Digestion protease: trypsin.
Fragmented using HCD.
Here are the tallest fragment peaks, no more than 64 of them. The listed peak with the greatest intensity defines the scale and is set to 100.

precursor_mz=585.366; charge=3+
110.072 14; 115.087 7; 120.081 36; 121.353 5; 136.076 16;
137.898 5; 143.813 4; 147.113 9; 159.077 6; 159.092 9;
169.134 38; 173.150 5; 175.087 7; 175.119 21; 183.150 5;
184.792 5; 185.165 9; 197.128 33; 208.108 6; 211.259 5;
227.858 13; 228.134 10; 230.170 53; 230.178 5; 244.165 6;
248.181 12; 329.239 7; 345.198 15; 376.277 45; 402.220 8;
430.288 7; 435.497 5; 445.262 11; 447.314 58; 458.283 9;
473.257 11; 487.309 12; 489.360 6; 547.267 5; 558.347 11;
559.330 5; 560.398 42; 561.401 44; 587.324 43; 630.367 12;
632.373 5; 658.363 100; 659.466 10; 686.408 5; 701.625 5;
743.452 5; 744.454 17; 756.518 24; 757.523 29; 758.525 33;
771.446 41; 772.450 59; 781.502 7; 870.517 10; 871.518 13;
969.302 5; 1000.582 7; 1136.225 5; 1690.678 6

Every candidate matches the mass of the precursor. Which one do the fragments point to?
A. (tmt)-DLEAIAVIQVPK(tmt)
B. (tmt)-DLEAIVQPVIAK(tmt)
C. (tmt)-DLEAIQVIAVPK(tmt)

Answer: B

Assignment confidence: 0.99
Peak annotations:
376.277	y1 +K(tmt)
447.314	y2 +A
560.398	y3 +I
659.466	y4 +V
756.518	y5 +P
345.198	b1 +(tmt)-D
458.283	b2 +L
587.324	b3 +E
658.363	b4 +A
771.446	b5 +I
870.517	b6 +V
430.288	a2
559.330	a3
630.367	a4
743.452	a5
230.170	whole tag